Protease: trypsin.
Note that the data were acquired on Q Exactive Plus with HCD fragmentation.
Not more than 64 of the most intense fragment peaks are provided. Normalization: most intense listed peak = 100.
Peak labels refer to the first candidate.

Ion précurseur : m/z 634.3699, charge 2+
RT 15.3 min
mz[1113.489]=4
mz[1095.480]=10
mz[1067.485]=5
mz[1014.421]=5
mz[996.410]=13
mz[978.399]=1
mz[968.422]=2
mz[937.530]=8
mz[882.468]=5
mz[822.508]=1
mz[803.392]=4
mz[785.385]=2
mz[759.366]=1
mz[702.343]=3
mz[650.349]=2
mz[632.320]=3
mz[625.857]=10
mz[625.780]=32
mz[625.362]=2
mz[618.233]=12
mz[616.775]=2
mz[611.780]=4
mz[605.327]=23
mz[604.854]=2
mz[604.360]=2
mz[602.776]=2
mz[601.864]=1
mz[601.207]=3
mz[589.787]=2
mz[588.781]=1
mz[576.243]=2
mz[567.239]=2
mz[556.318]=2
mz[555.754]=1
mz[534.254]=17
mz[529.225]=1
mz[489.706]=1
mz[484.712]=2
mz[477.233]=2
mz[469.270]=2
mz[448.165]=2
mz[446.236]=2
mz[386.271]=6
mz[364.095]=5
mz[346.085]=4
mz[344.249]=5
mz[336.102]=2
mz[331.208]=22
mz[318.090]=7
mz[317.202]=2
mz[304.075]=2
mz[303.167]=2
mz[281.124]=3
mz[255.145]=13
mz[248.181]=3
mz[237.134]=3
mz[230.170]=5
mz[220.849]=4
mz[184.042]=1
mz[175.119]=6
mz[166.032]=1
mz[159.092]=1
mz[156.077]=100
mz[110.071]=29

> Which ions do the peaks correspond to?
- y1+, 175.12
- y3+, 331.21
- y4+, 446.24
- y8+, 882.47
- b1+, 386.27
- b5+, 822.51
- b6+, 937.53
- b6++, 469.27
- parent-H2O++, 625.36
- parent-NH3++, 625.86
- tag ion, 230.17

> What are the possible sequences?
(tmt)-RPLPEDVGR [90%]